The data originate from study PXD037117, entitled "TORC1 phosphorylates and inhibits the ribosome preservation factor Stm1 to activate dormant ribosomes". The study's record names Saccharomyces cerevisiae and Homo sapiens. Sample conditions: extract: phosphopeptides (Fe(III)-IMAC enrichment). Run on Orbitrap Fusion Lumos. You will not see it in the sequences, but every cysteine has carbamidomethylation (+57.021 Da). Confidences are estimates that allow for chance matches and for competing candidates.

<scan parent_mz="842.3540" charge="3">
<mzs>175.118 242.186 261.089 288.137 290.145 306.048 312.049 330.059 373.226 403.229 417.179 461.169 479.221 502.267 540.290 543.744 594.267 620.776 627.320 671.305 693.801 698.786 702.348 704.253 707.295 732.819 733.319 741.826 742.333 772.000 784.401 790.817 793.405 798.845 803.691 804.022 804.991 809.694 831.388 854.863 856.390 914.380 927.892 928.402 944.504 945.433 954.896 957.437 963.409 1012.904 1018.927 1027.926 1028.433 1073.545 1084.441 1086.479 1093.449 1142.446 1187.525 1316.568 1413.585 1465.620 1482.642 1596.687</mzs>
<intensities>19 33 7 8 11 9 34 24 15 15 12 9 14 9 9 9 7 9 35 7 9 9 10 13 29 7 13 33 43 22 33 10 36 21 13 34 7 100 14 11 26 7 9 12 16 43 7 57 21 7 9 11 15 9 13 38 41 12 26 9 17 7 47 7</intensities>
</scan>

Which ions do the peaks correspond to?
y1 at 175.12 | y2 at 290.15 | y3 at 403.23 | y4 at 540.29 | y5 at 627.32 | y7 at 856.39 | y8 at 957.44 | y8^2+ at 479.22 | y9 at 1086.48 | y9^2+ at 543.74 | y10 at 1187.53 | y10^2+ at 594.27 | y11 at 1316.57 | y13^2+ at 790.82 | y19^2+ at 1142.45 | b2 at 242.19 | b3 at 373.23 | b4 at 502.27 | b6 at 702.35 | b7 at 831.39 | b8 at 945.43 | y13-H3PO4 at 1482.64 | y13-H3PO4^2+ at 741.83 | y14-H3PO4 at 1596.69 | y14-H3PO4^2+ at 798.85 | y16-H3PO4^2+ at 927.89 | y17-H3PO4^2+ at 963.41 | y18-H3PO4^2+ at 1027.93 | y19-H3PO4^2+ at 1093.45 | b8-NH3 at 928.40 | b11-H3PO4^2+ at 620.78 | b12-H3PO4^2+ at 671.31 | prec-H3PO4^3+ at 809.69 | int ME at 261.09 | int MEAE at 461.17 | y13-H3PO4^2+ M+1 at 742.33 | y18-H3PO4^2+ M+1 at 1028.43

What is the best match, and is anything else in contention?
* IKMEAEENPS[Phospho]ETETNDSHLDR: 99%

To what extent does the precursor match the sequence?
From the calculated m/z, 842.3548, an error of -0.9 ppm follows.

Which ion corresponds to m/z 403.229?
m/z 403.229 is due to y3, that is, the last 3 residues (LDR), charge 1+.